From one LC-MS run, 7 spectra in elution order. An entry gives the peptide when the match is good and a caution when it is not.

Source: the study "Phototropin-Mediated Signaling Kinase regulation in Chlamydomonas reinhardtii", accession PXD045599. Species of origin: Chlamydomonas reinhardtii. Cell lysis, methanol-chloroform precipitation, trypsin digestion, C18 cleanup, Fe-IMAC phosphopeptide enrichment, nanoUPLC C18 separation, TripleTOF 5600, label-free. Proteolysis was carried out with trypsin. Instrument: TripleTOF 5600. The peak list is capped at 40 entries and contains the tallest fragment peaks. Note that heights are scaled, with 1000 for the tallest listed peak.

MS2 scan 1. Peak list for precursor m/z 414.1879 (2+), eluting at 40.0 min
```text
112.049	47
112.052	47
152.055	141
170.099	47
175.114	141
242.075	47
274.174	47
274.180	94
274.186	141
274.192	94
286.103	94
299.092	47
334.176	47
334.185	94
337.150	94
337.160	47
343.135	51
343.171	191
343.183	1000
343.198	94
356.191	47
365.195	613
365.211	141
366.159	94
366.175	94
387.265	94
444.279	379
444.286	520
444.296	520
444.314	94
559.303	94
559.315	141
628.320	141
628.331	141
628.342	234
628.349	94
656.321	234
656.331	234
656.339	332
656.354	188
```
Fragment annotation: y2 at 274.186 | y3 at 387.265 | y4 at 444.296 | y5 at 559.315 | y6-H3PO4 at 628.342 | b3-H3PO4 at 286.103 | parent-H3PO4 2+ at 365.195
Leading candidate: TS(ph)DGLVR (80%); else T(ph)SDGLVR (15%)
The doubt is over which residue is modified.
Precursor neutral mass: 826.361 Da

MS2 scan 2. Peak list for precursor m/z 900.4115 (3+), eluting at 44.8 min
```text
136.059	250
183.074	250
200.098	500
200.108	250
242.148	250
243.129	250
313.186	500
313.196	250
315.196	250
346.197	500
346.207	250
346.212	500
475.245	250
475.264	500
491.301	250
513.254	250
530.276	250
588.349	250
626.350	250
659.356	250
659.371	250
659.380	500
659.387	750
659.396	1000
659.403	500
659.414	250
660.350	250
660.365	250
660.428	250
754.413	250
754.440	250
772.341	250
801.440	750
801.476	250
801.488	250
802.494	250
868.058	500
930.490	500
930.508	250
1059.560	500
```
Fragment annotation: y4 at 491.301 | y6 at 659.387 | y8 at 801.476 | y9 at 930.508 | y10 at 1059.560 | y10 2+ at 530.276
Leading candidate: VRS(ph)EDEGDGAITSGDAEEAAPASTKR (35%); else VRSEDEGDGAIT(ph)SGDAEEAAPASTKR (10%); else VRSEDEGDGAITS(ph)GDAEEAAPASTKR (10%)
The doubt is over which residue is modified.
Precursor neutral mass: 2698.213 Da

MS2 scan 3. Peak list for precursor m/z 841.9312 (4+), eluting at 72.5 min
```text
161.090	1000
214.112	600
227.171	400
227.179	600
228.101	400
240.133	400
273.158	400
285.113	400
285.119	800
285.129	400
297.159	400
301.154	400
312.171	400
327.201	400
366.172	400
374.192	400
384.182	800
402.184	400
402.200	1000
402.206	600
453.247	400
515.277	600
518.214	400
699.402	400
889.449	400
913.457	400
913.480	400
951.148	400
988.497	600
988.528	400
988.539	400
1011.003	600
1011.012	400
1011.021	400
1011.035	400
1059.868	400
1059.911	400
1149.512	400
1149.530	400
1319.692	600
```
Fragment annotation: y10 at 1149.512 | y19 2+ at 1011.003 | y25 3+ at 889.449 | y28 3+ at 988.497 | b5 at 402.200 | b6 at 515.277 | b8 at 699.402 | b3-H2O at 228.101 | b4-H2O at 285.119 | b5-H2O at 384.182 | a2 at 161.090 | SGGV internal at 301.154
Leading candidate: TSGGVLLATESAEKPTFGTVVAVGEGREDEETK (60%)
Precursor neutral mass: 3363.696 Da

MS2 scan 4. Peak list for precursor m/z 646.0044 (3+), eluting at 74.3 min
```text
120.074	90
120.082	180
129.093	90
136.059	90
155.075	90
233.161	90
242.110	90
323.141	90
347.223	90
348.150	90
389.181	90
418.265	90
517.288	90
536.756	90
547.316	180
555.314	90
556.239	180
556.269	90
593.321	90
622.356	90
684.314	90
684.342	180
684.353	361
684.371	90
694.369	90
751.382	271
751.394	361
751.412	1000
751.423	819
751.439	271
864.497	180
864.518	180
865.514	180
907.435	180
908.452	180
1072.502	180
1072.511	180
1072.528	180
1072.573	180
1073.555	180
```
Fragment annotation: y3 at 347.223 | y4 at 418.265 | y5 at 547.316 | y6 at 694.369 | y7 at 751.394 | y8 at 864.497 | b7 at 684.342 | b11 at 1072.502 | b11 2+ at 536.756 | b10-H2O at 907.435 | PGSF internal at 389.181 | PGSQGE internal at 556.239 | Imm-F at 120.082
Leading candidate: KPGSQGEPGSFLGFEASLK (90%)
Error: +9.1 ppm
Precursor neutral mass: 1934.991 Da

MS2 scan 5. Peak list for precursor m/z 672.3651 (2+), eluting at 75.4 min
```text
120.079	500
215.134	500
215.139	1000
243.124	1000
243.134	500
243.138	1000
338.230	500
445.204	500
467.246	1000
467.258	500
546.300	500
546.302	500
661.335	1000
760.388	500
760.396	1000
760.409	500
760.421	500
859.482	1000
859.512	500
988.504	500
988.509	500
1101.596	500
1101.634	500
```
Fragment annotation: y5 at 546.300 | y6 at 661.335 | y7 at 760.396 | y9 at 988.504 | y10 at 1101.596 | b2 at 243.134 | b4-H2O at 467.246 | a2 at 215.139
Leading candidate: ELLEVVDSLNGR (90%)
Error: +4.8 ppm
Precursor neutral mass: 1342.716 Da

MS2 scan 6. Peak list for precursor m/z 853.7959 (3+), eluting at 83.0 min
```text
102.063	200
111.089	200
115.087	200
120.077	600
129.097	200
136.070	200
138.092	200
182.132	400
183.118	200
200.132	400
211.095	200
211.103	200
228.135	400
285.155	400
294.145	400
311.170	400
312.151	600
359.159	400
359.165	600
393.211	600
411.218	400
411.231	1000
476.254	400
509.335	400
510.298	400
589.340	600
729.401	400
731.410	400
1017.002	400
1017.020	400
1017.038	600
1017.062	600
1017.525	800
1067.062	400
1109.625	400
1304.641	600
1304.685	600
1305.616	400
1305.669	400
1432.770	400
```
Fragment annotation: y5 at 476.254 | y6 at 589.340 | y8 at 731.410 | y13 at 1304.641 | y14 at 1432.770 | y19 2+ at 1017.020 | b2 at 228.135 | b3-H2O at 311.170 | b3-NH3 at 312.151 | b4-NH3 at 411.218 | b5-NH3 at 510.298 | b10-H2O at 1109.625 | PFNLEK internal at 729.401 | y19 2+ isotope at 1017.525
Leading candidate: QVTVVPFNLEKPAEFEAAIGSANK (90%)
Error: +10.9 ppm
Precursor neutral mass: 2558.366 Da

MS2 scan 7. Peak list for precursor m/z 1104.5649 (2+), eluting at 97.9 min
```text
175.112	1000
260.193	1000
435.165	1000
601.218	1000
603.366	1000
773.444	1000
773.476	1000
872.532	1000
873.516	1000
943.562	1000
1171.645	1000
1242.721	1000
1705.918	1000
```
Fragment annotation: y2 at 260.193 | y8 at 773.444 | y9 at 872.532 | y10 at 943.562 | y12 at 1171.645 | y13 at 1242.721 | b6-H2O at 601.218
Leading candidate: SGETEDSFIADLAVGLASGQIK (90%)
Error: +8.8 ppm
Precursor neutral mass: 2207.115 Da